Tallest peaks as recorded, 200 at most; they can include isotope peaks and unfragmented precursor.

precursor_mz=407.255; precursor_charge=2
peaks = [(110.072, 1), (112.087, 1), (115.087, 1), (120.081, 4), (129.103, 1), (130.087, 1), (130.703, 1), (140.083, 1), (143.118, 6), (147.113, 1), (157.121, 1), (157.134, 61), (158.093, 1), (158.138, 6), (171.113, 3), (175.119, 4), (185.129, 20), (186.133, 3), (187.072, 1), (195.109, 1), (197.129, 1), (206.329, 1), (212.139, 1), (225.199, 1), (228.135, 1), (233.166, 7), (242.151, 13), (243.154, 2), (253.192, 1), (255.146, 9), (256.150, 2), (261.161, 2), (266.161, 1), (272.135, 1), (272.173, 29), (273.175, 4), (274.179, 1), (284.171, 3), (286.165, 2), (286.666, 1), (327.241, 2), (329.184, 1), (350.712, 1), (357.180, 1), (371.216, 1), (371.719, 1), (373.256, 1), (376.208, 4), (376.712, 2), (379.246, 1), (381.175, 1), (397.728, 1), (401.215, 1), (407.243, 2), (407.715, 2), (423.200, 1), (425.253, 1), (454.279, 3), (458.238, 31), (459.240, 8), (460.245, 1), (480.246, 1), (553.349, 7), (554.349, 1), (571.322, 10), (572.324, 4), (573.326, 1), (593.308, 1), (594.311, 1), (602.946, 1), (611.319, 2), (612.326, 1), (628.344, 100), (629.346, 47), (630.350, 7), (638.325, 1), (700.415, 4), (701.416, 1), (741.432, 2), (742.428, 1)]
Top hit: LFVGIHK, probability 0.90
PTMs: none
Formula: C40H64N10O8
Explained intensity: 8%
Backbone bonds with an ion: 5 of 6
Organism: Nitratidesulfovibrio vulgaris
Neutral mass: 812.495 Da
Residues the ladder does not order: G4-I5
Fragment ions:
- 553.35: y5
- 233.17: a2
- 700.42: y6
- 120.08: imm. F
- 454.28: y4
- 284.17: y2
- 261.16: b2
- 554.35: y5 isotope
- 701.42: y6 isotope
- 266.16: y2-18
- 350.71: y6^2
- 110.07: imm. H
- 379.25: y3-18
- 147.11: y1
- 129.10: y1-18
- 130.09: y1-17
Likely co-fragmented peptide: ALGLGEPR, charge 2, m/z 406.74; its peaks: y1 175.12, b2 185.13, b3 242.15, y2 272.17, y3 401.22, y4 458.24, y5 571.32, y6 628.34, y7 741.43

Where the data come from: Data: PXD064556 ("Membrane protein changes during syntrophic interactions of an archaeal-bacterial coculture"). The study covers Nitratidesulfovibrio vulgaris str. Hildenborough and Methanococcus maripaludis S2. Experimental condition: material: whole cells; medium: CCMA medium, anaerobic, 37 °C; time: stationary phase. The enzyme used for digestion was trypsin. The mass spectrometer used was Orbitrap Exploris 480, with HCD as the fragmentation method.